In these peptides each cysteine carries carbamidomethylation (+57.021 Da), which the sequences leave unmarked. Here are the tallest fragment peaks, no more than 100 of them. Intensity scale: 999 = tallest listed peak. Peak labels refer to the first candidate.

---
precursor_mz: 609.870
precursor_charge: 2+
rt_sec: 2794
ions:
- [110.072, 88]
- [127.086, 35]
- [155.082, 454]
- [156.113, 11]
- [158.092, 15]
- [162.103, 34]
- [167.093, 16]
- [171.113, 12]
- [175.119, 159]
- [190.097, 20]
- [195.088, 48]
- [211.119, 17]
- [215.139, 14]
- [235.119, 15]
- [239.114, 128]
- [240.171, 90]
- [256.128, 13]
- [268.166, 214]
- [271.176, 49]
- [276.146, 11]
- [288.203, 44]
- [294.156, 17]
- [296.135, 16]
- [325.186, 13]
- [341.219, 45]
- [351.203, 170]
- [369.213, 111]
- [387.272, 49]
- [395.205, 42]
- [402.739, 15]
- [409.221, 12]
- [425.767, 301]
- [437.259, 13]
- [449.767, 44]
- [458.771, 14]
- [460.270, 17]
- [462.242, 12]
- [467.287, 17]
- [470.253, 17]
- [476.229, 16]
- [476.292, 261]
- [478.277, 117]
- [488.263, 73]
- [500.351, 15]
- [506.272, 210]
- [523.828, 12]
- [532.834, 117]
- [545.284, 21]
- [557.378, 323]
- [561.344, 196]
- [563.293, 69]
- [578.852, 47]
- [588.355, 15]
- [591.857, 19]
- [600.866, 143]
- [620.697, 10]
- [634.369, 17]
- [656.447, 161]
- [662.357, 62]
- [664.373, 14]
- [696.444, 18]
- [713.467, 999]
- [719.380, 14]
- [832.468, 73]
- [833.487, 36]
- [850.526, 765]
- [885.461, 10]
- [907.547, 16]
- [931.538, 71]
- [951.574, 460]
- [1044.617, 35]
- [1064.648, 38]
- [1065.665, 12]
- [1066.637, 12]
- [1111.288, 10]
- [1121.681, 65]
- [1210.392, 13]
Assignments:
175.12,y1 +R
288.20,y2 +L
387.27,y3 +V
500.35,y4 +L
557.38,y5 +G
656.45,y6 +V
713.47,y7 +G
850.53,y8 +H
425.77,y8²⁺
951.57,y9 +T
476.29,y9²⁺
532.83,y10²⁺ +I
1121.68,y11 +G
561.34,y11²⁺
155.08,b2 +PG
268.17,b3 +I
369.21,b4 +T
506.27,b5 +H
563.29,b6 +G
662.36,b7 +V
719.38,b8 +G
832.47,b9 +L
931.54,b10 +V
1044.62,b11 +L
158.09,y1-NH3
271.18,y2-NH3
696.44,y7-NH3
467.29,y9-H2O²⁺
523.83,y10-H2O²⁺
351.20,b4-H2O
488.26,b5-H2O
545.28,b6-H2O
127.09,a2
240.17,a3
341.22,a4
478.28,a5
634.37,a7
600.87,parent-H2O²⁺
167.09,internal HG-CO
171.11,internal GI
195.09,internal HG
211.12,internal TH-CO
215.14,internal IT
239.11,internal TH
294.16,internal HGV
296.14,internal THG
395.21,internal THGV
409.22,internal GITH
110.07,imm. H
Shortlist: {"PGITHGVGLVLR": "99%"}
Explained intensity: 93%
Bond coverage: 11 of 11
From protein: Epithelial sodium channel subunit delta (SCNN1D, P51172)
Protein positions: 462-473
Species: Homo sapiens
Order not shown by the fragments: none

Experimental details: Sample from Homo sapiens. The enzyme used for digestion was trypsin. Which fragmentation method? HCD.